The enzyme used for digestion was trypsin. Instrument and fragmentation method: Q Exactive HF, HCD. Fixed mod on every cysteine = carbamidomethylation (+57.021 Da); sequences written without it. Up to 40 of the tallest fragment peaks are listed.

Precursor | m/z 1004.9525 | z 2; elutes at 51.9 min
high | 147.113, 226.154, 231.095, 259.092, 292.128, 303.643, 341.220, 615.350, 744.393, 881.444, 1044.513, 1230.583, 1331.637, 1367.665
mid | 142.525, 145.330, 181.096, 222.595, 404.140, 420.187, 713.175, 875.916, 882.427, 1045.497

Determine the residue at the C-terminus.
The residue is lysine (K).

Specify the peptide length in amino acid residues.
Number of residues: 16.

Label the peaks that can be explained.
y1 147.113
y6 615.350
y7 744.393
y8 881.444
y9 1044.513
y10 1230.583
y11 1331.637
y14++ 875.916
b2 259.092
b3-H2O 404.140
a2 231.095
internal YQ 292.128
internal YQQ 420.187

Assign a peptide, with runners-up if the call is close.
1. EEYQQTWYHEGPNSLK 99%